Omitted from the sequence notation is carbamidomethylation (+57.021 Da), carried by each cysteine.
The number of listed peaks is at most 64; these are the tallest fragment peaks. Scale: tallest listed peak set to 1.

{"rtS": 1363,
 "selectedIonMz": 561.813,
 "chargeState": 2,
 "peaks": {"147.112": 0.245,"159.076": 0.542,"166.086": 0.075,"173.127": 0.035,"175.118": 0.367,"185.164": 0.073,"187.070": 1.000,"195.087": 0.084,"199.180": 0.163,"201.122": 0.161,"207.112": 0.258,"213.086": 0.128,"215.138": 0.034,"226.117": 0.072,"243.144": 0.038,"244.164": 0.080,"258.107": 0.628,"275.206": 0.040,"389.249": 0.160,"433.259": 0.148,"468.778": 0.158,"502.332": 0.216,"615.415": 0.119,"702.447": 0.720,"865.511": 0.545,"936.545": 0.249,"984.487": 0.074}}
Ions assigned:
147.112,y1 +K
275.206,y2 +K
389.249,y3 +N
502.332,y4 +I
615.415,y5 +I
702.447,y6 +S
865.511,y7 +Y
433.259,y7(2+)
936.545,y8 +A
468.778,y8(2+)
187.070,b2 +DA
258.107,b3 +A
159.076,a2
173.127,SI-28 internal
201.122,SI internal
243.144,NK internal
Putative IDs: {"DAAYSIINKK": "99%"}
Modified residues: none
Calculated monoisotopic mass: 1121.6081 Da
Intensity explained: 78%
Bond coverage: 8 of 9
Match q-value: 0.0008
Order taken from the database: D1-A2

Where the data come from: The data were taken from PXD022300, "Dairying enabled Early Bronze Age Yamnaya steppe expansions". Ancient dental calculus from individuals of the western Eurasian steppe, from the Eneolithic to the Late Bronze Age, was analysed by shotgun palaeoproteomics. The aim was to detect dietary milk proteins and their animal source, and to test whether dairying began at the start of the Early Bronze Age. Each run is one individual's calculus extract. Calculus decalcified in EDTA; proteins digested with trypsin by filter-aided sample preparation or SP3; C18 StageTip cleanup; nanoLC-MS/MS on a C18 HSS T3 column, data-dependent HCD on a Q Exactive HF or a Q Exactive. The sample: organism: Homo sapiens; material: dental calculus (ancient). Enzymatic digestion was performed using trypsin. Spectrometer: Q Exactive HF.